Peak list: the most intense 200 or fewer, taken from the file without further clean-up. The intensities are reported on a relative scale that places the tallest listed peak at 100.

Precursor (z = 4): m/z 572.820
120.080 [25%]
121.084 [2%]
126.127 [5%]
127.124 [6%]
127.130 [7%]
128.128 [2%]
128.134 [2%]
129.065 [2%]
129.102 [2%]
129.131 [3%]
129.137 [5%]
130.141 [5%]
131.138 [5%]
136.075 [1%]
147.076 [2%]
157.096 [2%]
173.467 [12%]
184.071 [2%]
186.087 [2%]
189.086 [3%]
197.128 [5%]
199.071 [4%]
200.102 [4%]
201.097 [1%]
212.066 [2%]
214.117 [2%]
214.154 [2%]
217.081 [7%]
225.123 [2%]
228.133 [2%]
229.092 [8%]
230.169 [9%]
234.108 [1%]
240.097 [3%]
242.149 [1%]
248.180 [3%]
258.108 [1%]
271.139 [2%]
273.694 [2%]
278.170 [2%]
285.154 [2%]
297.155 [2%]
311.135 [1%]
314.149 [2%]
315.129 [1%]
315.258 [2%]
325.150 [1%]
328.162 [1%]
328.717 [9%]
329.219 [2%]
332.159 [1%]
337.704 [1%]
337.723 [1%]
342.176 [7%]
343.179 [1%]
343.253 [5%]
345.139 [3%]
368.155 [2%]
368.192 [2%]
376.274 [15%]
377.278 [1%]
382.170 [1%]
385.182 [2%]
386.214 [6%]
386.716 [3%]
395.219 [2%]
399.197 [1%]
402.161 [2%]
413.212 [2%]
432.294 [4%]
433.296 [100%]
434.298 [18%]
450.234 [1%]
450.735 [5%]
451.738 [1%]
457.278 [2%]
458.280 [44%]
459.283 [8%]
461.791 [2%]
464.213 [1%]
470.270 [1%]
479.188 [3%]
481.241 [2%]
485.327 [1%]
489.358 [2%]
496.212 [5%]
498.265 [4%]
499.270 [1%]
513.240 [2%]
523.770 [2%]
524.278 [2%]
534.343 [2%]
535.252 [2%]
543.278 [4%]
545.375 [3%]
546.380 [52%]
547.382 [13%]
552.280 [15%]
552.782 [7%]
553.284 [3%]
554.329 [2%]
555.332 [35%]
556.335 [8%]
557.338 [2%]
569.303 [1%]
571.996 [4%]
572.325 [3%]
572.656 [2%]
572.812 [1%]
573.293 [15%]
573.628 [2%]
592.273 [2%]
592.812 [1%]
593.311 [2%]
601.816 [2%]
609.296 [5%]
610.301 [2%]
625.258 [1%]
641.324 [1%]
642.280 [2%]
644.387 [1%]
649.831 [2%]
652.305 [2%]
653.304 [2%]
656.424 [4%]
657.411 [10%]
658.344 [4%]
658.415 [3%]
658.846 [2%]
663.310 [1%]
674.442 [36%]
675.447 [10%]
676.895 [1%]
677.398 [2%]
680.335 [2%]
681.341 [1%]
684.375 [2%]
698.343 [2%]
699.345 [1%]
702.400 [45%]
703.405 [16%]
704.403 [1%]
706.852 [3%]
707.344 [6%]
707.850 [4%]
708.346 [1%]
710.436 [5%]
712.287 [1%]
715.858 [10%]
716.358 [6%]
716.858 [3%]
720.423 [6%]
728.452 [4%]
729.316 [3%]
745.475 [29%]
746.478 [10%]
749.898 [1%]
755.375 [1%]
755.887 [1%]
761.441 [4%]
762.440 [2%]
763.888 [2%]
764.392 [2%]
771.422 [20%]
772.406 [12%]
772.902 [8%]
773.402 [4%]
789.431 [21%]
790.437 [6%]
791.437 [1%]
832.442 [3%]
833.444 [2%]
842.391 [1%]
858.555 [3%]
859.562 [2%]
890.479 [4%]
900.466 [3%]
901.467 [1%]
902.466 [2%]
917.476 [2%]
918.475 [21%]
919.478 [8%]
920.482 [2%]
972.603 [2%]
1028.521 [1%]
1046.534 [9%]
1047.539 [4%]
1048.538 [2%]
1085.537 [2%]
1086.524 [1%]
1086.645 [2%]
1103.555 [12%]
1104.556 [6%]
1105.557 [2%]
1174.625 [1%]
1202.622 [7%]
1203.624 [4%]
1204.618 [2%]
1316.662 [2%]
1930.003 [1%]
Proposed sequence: (tmt)-IDPFSEQGVNNLAQLGK(tmt) [0.99]
Molecular formula: C96[13C]8H168N24[15N]2O31 | Explained intensity: 72% | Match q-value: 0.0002 | From protein: Coatomer subunit zeta (CTHT_0057140, G0SCG5)
Matched peaks: immonium F = 120.080 | immonium F 13C = 121.084 | reporter ion = 126.127 | reporter ion = 127.124 | reporter ion = 127.130 | reporter ion = 128.128 | reporter ion = 128.134 | internal-GV-CO = 129.102 | reporter ion = 129.131 | reporter ion = 129.137 | reporter ion = 130.141 | reporter ion = 131.138 | internal-GV = 157.096 | internal-QG = 186.087 | internal-SE-CO = 189.086 | internal-SE-H2O = 199.071 | internal-AQ = 200.102 | internal-NN-CO = 201.097 | internal-VN = 214.117 | internal-QL-CO = 214.154 | internal-SE = 217.081 | internal-NL = 228.133 | internal-NN = 229.092 | intact tag = 230.169 | internal-EQ-H2O = 240.097 | internal-QL = 242.149 | internal-EQ = 258.108 | internal-GVN = 271.139 | y3++ = 273.694 | internal-QGV = 285.154 | internal-PFS-H2O = 314.149 | internal-EQG = 315.129 | a1 = 315.258 | internal-VNN = 328.162 | internal-PFS = 332.159 | y4++ = 337.723 | internal-NNL = 342.176 | internal-NNL 13C = 343.179 | b1 = 343.253 | internal-SEQ = 345.139 | y1 = 376.274 | y1 13C = 377.278 | internal-GVNN = 385.182 | internal-QGVN = 399.197 | internal-SEQG = 402.161 | internal-NNLA = 413.212 | y2 = 433.296 | y2 13C = 434.298 | b2 = 458.280 | b2 13C = 459.283 | y3 = 546.380 | y3 13C = 547.382 | b3 = 555.332 | b3 13C = 556.335 | b3 13C2 = 557.338 | y4-H2O = 656.424 | y4-NH3 = 657.411 | y4-NH3 13C = 658.415 | y4 = 674.442 | y4 13C = 675.447 | b4 = 702.400 | b4 13C = 703.405 | b4 13C2 = 704.403 | y5-NH3 = 728.452 | y5 = 745.475 | y5 13C = 746.478 | a5 = 761.441 | a5 13C = 762.440 | b5-H2O = 771.422 | b5 = 789.431 | b5 13C = 790.437 | b5 13C2 = 791.437 | y6 = 858.555 | y6 13C = 859.562 | a6 = 890.479 | b6-H2O = 900.466 | b6-H2O 13C = 901.467 | b6 = 918.475 | b6 13C = 919.478 | b6 13C2 = 920.482 | y7 = 972.603 | b7-H2O = 1028.521 | b7 = 1046.534 | b7 13C = 1047.539 | b7 13C2 = 1048.538 | b8-H2O = 1085.537 | b8-NH3 = 1086.524 | y8 = 1086.645 | b8 = 1103.555 | b8 13C = 1104.556 | b8 13C2 = 1105.557 | a9 = 1174.625 | b9 = 1202.622 | b9 13C = 1203.624 | b9 13C2 = 1204.618 | b10 = 1316.662

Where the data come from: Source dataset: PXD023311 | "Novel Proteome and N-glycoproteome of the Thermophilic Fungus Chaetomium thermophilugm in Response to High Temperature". Species of origin: Thermochaetoides thermophila. The enzyme used for digestion was trypsin. The mass spectrometer used was Q Exactive Plus, with HCD as the fragmentation method.